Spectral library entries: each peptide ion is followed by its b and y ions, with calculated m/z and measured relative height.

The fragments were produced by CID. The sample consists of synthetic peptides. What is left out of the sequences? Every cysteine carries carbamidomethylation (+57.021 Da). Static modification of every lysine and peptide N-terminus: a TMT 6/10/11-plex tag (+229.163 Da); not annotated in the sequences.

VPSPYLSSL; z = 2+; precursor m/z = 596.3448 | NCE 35
219.134  233 y2,
306.166  300 y3,
329.239  200 b1,
419.250  167 y4,
513.323  1000 b3,
582.313  133 y5,
679.366  200 y6,
773.440  400 b5,
863.451  233 y8,
886.524  833 b6,
973.556  567 b7

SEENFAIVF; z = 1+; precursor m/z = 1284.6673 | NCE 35
446.245  20 b2,
575.287  40 b3,
689.330  90 b4,
836.399  230 b5,
907.436  590 b6,
1020.520  1000 b7,
1119.588  750 b8

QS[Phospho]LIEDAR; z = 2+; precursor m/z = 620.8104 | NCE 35
175.119  10 y1,
246.156  1000 y2,
358.229  70 b1,
358.701  10 y6^2+,
361.183  80 y3,
442.200  190 y7^2+,
490.226  90 y4,
525.227  40 b2,
603.310  140 y5,
638.311  20 b3,
716.394  220 y6,
751.395  130 b4,
880.438  90 b5,
883.392  20 y7,
995.465  700 b6,
1066.502  30 b7

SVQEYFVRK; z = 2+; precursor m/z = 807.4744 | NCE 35
317.202  350 b1,
376.276  800 y1,
389.760  20 y4^2+,
416.271  310 b2,
471.292  200 y5^2+,
532.377  220 y2,
535.813  50 y6^2+,
544.329  400 b3,
599.843  80 y7^2+,
619.840  360 b8^2+,
631.445  170 y3,
649.377  160 y8^2+,
673.372  1000 b4,
778.514  390 y4,
836.435  360 b5,
941.577  950 y5,
983.504  360 b6,
1070.620  380 y6,
1082.572  370 b7,
1198.678  560 y7,
1238.673  600 b8,
1297.747  290 y8

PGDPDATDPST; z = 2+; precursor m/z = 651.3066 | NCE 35
304.150  396 y3,
419.177  132 y4,
499.271  76 b3,
520.225  57 y5,
591.262  132 y6,
711.351  38 b5,
782.388  76 b6,
803.342  38 y8,
883.436  245 b7,
998.463  1000 b8

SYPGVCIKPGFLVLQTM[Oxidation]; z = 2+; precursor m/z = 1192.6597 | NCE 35
480.266  130 b2,
508.244  20 y4,
607.312  20 y5,
634.340  30 b4,
682.394  100 b8^2+,
733.408  100 b5,
759.431  30 b10^2+,
832.965  150 b11^2+,
875.993  80 y13^2+,
889.507  380 b12^2+,
893.439  90 b6,
924.486  20 y8,
939.042  830 b13^2+,
953.031  50 y15^2+,
995.584  360 b14^2+,
1006.523  150 b7,
1021.539  200 y9,
1034.562  30 y16^2+,
1059.613  1000 b15^2+,
1110.137  530 b16^2+,
1363.781  620 b8,
1378.797  60 y10,
1491.881  20 y11,
1517.855  20 b10,
1651.911  50 y12,
1664.923  40 b11,
1778.008  40 b12,
1877.076  70 b13,
1905.054  70 y15,
1990.160  40 b14

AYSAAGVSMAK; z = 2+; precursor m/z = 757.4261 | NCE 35
301.207  320 b1,
376.276  330 y1,
447.313  340 y2,
464.271  400 b2,
551.303  420 b3,
578.353  260 y3,
622.340  550 b4,
665.385  1000 y4,
693.377  620 b5,
750.398  270 b6,
764.454  120 y5,
821.475  860 y6,
849.467  560 b7,
892.512  540 y7,
936.499  230 b8,
963.549  320 y8,
1050.582  560 y9,
1067.539  90 b9,
1138.576  170 b10,
1213.645  330 y10

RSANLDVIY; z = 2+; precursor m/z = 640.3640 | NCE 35
295.165  30 y2,
329.695  10 b4^2+,
386.271  20 b1,
443.751  1000 b6^2+,
493.285  590 b7^2+,
549.827  540 b8^2+,
771.467  10 b5,
886.494  80 b6,
985.563  180 b7,
1098.647  30 b8